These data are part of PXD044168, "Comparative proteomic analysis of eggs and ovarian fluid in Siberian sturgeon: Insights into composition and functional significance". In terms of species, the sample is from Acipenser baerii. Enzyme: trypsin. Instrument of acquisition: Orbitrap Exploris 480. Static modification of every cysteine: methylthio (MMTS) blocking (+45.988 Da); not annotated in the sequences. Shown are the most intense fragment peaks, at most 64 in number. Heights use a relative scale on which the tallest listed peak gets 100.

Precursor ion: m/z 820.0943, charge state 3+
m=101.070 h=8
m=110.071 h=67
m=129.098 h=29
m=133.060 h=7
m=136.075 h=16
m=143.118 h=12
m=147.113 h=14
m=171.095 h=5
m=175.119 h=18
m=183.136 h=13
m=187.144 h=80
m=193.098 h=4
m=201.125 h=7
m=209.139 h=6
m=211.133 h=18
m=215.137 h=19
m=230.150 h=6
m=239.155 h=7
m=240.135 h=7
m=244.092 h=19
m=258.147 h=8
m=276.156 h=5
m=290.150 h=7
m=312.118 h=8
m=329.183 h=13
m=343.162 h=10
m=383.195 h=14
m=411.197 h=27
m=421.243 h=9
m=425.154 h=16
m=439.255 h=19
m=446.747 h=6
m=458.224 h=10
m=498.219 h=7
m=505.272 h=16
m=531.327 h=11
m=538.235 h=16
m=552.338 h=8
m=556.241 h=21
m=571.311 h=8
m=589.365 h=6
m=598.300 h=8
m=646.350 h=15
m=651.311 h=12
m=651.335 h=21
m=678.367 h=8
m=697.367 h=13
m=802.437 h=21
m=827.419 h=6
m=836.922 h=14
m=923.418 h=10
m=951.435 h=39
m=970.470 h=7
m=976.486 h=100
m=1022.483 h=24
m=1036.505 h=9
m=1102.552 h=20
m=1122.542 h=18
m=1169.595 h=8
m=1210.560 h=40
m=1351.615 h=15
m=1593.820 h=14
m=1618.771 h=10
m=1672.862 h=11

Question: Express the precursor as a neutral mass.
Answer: 2457.261 Da [(m/z − 1.00728) × 3].

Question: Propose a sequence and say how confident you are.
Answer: TINEVTKPLSYHVPVEIICEK 0.99

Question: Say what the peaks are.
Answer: y1 at 147.11; y2 at 276.16; y3 at 425.15; y4 at 538.24; y5 at 651.31; y8 at 976.49; y14 at 1672.86; y14²⁺ at 836.92; b2 at 215.14; b3 at 329.18; b4 at 458.22; y2-H2O at 258.15; y10-NH3²⁺ at 598.30; a2 at 187.14; internal NEV at 343.16; internal PVEI at 439.26; internal PVEII at 552.34; internal PLSYHV at 697.37; imm H at 110.07; imm Y at 136.08

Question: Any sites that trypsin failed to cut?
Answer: Zero missed sites.

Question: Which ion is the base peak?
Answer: m/z 976.486: y8, the last 8 residues (PVEIICEK), charge 1+.

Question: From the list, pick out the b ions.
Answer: b2, b3 and b4.